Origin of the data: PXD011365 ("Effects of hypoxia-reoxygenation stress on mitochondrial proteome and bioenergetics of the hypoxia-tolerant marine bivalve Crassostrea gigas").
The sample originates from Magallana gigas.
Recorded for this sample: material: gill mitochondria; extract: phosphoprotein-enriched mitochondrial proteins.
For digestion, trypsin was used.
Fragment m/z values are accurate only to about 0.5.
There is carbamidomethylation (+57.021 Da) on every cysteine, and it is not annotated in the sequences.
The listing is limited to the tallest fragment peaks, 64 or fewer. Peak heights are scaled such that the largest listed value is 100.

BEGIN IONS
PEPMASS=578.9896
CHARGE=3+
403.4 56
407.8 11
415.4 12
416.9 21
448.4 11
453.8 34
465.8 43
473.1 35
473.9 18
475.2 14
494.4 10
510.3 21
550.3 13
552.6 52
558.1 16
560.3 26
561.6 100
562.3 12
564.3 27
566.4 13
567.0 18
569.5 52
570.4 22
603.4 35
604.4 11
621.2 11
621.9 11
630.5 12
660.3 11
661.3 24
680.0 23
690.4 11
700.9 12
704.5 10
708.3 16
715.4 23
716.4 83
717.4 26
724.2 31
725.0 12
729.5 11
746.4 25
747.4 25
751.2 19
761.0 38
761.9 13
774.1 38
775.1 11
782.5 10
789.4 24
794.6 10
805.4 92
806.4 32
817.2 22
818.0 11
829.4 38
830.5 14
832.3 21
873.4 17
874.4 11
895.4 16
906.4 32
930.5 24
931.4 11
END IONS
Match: RLDAFIITPEEFKR
How sure: 0.90
Monoisotopic mass: 1733.9465 Da; Mass error: +0.3 ppm; Backbone bonds with an ion: 5 of 13; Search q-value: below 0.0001; Precursor neutral mass: 1733.947 Da; Order not shown by the fragments: R1-F5, E10-R14
Identified fragments: y6 = 805.4, b6 = 716.4, y6++ = 403.4, b8++ = 465.8, b7 = 829.4, b5 = 603.4, y7++ = 453.8, y6 iso1 = 806.4, y7 = 906.4, b6 iso1 = 717.4, b8 = 930.5, y8++ = 510.3, y9++ = 567.0, y5 = 708.3, b7 iso1 = 830.5, b7++ = 415.4, b5 iso1 = 604.4, b8 iso1 = 931.4